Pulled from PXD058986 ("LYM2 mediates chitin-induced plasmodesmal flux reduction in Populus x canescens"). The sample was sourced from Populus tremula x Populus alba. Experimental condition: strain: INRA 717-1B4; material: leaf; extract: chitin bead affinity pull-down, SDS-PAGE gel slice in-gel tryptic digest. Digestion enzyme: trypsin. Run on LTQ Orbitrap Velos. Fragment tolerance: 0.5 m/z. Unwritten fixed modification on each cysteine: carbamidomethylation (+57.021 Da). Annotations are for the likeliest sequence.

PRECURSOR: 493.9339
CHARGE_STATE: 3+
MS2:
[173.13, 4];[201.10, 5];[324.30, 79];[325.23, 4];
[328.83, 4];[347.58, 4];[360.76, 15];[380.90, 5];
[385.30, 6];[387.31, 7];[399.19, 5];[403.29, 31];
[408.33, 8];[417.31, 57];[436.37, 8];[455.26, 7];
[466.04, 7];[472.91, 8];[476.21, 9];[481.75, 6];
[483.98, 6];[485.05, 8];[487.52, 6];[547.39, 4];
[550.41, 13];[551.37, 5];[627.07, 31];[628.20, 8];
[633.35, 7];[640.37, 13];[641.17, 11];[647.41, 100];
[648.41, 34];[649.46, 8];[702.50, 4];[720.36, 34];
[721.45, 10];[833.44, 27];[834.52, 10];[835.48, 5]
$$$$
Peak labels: 387.31 [y3]; 550.41 [y4]; 647.41 [y5]; 324.30 [y5^2]; 380.90 [y6^2]; 640.37 [y10^2]; 201.10 [b2]; 720.36 [b6]; 360.76 [b6^2]; 833.44 [b7]; 417.31 [b7^2]; 547.39 [b9^2]; 408.33 [b7-H2O^2]; 173.13 [a2]; 551.37 [y4 iso1]; 648.41 [y5 iso1]; 721.45 [b6 iso1]; 834.52 [b7 iso1]
Potential peptides:
1) SLKEDM[+15.9949]LPYLVR (50%)
2) SIKEDM[+15.9949]LPYLVR (50%)
These differ only by I and L, which have the same mass.
Observed mass: 1478.780 Da